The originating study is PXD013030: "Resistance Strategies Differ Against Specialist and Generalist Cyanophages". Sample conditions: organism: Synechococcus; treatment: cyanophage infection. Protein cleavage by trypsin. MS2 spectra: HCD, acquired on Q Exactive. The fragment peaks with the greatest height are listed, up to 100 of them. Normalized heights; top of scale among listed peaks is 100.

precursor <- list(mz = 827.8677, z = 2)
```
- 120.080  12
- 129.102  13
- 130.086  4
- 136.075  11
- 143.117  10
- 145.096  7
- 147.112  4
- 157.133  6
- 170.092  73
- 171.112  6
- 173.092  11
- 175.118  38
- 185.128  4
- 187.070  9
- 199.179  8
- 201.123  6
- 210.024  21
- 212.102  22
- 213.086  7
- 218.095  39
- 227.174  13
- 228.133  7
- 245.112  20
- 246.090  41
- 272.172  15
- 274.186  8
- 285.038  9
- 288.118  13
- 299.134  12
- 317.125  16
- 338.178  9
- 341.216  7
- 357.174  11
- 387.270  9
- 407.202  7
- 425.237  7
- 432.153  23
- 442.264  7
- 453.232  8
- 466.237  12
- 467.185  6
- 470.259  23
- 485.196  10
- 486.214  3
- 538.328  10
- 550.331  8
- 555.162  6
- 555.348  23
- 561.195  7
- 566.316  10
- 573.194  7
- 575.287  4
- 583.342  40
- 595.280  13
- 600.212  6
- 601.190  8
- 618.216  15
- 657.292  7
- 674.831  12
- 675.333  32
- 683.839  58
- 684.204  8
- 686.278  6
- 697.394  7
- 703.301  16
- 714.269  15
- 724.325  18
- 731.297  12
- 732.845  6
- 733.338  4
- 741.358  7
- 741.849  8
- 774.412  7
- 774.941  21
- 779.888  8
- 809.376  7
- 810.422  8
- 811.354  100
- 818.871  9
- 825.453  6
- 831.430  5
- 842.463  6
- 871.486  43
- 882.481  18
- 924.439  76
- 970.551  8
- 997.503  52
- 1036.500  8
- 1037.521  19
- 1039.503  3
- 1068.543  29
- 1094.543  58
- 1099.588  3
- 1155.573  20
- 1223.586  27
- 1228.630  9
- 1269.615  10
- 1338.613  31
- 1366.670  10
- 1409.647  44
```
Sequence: [Carbamidomethyl]-GMADEGLISEEQYR 0.50; or GM[Carbamidomethyl]ADEGLISEEQYR 0.20; or another sequence or form 0.30
Same sequence; the site is what is uncertain.
Observed mass: 1653.721 Da
Assigned peaks (first sequence):
136.075 → imm Y
175.118 → y1
218.095 → a2
246.090 → b2
317.125 → b3
338.178 → y2
432.153 → b4
466.237 → y3
561.195 → b5
595.280 → y4
618.216 → b6
703.301 → a7
724.325 → y5
731.297 → b7
811.354 → y6
818.871 → prec-H2O 2+
924.439 → y7
1037.521 → y8
1094.543 → y9
1223.586 → y10
1338.613 → y11
1409.647 → y12